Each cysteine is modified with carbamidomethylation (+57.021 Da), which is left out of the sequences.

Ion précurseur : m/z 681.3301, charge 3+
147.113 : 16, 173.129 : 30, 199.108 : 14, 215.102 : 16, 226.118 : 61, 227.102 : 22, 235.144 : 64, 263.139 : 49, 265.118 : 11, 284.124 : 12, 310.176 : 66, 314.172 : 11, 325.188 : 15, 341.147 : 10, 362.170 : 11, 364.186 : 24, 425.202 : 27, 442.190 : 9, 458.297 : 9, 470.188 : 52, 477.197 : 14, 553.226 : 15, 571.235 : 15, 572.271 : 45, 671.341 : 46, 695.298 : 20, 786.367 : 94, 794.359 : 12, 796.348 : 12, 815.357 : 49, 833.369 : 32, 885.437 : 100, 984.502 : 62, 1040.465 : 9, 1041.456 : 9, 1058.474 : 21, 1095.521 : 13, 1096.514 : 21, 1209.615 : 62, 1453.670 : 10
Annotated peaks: 147.113 is y1 | 310.176 is y2 | 425.202 is y3 | 572.271 is y4 | 671.341 is y5 | 786.367 is y6 | 885.437 is y7 | 984.502 is y8 | 1209.615 is y10 | 263.139 is b2 | 364.186 is b3 | 833.369 is b8 | 1058.474 is b10 | 815.357 is b8-H2O | 1040.465 is b10-H2O | 1041.456 is b10-NH3 | 235.144 is a2 | 199.108 is internal TP | 215.102 is internal VD | 226.118 is internal PQ | 227.102 is internal PE | 265.118 is internal YT | 284.124 is internal PEG | 314.172 is internal VVD | 325.188 is internal PQV | 341.147 is internal PEGG | 362.170 is internal YTP | 470.188 is internal PEGGE | 477.197 is internal DVFD
Likeliest peptide: VYTPEGGEPQVVDVFDYK
Conf.: 99%
Molecular formula: C94H136N20O31 | Calculated monoisotopic mass: 2040.9680 Da | Error: +0.2 ppm | Backbone bonds with an ion: 11 of 17 | Source protein: Isocitrate dehydrogenase [NADP] (SMACR_06282, A0A8S8ZWI8) | Residues: 207-224 | Taxon: Sordaria macrospora | Precursor neutral mass: 2040.968 Da | Cleavage: one end was not made by the enzyme

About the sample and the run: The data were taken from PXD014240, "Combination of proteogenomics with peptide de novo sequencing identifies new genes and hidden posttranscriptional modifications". The sample under study is from Sordaria macrospora. Sample details: strain: R19027 (wild type); genotype: wild type; genome: PRJNA391581; material: mycelium; time: 7 days; medium: BMM liquid medium; method: trypsin digestion, pH 8. Digestion protease: trypsin.